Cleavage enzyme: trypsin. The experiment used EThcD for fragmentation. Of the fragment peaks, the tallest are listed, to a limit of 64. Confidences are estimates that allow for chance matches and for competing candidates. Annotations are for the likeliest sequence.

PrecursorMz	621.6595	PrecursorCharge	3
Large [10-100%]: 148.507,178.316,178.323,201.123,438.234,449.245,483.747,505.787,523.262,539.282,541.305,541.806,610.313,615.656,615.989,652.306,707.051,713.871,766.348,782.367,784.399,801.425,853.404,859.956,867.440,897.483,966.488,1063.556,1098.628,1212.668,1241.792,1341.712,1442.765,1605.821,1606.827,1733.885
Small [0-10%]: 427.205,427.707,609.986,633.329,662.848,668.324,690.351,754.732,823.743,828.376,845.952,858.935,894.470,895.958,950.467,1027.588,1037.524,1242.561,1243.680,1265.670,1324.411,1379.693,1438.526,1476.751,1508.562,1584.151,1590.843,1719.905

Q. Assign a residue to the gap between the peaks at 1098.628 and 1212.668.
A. Taking the difference yields 114.040, in agreement with asparagine (N), residue mass 114.043.

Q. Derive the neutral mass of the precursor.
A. 1861.957 Da. Working: subtract the proton mass 1.00728 from the m/z, then multiply by 3.

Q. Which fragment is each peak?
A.
m/z 427.205: y7++
m/z 438.234: y3
m/z 483.747: y8++
m/z 523.262: z4
m/z 539.282: y4
m/z 615.656: precursor-H2O+++
m/z 615.989: precursor-NH3+++
m/z 633.329: y10++
m/z 652.306: z5
m/z 668.324: y5
m/z 690.351: y11++
m/z 766.348: z6
m/z 782.367: y6
m/z 784.399: b6
m/z 801.425: c6
m/z 853.404: y7
m/z 897.483: b7
m/z 950.467: z8
m/z 966.488: y8
m/z 1027.588: c8
m/z 1063.556: z9
m/z 1098.628: c9
m/z 1212.668: c10
m/z 1341.712: c11
m/z 1379.693: y11
m/z 1442.765: c12
m/z 1476.751: z12
m/z 1590.843: z13+H
m/z 1605.821: c13
m/z 1606.827: c13 isotope
m/z 1733.885: c14

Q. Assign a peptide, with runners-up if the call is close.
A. EQILNWLLANETYQK [near certain, 98%]

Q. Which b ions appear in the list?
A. b6 and b7.

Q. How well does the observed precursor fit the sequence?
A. The theoretical value, m/z 621.6597, yields a relative error of -0.4 ppm.

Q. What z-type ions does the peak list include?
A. z4, z5, z6, z8, z9 and z12.